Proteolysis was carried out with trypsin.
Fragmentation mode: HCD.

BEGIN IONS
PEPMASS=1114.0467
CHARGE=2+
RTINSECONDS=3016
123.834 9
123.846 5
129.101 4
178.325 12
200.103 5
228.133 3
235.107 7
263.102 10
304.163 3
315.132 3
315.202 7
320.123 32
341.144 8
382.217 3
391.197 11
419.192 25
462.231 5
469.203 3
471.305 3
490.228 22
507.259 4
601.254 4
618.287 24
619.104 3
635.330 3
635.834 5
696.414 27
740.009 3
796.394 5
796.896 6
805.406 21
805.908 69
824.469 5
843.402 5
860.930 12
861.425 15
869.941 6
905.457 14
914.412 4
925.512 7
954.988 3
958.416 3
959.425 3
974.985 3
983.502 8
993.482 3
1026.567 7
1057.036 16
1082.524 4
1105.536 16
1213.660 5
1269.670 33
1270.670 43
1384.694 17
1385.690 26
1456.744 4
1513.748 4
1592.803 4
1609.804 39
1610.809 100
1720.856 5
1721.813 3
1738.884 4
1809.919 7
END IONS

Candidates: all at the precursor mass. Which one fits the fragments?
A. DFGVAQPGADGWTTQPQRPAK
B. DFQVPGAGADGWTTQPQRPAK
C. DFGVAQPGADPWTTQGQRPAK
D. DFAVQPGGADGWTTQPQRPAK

A, that is, DFGVAQPGADGWTTQPQRPAK. A count of matched b and y ions gives 17 for A, 13 for B, 14 for C and 12 for D.

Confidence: confident, 99%
Peaks accounted for: y11 M+1 1270.670, y15 1609.804, y11 1269.670, b3 320.123, y6 696.414, y12 M+1 1385.690, b4 419.192, b6 618.287, b5 490.228, y15 2+ 805.406, y12 1384.694, precursor-NH3 2+ 1105.536, y16-NH3 2+ M+1 861.425, y16-NH3 2+ 860.930, a4 391.197, b2 263.102, internal PGAD 341.144, a2 235.107, y9 1026.567, y8 925.512, y3 315.202, y15-NH3 2+ 796.896, y7 824.469, internal AQ 200.103, y15-H2O 2+ 796.394, b9 843.402, a5 462.231, y1-H2O 129.101, b6-NH3 601.254, b10 M+1 959.425, b10 958.416, y4 471.305, internal GVA 228.133, internal FGV 304.163, internal PQR 382.217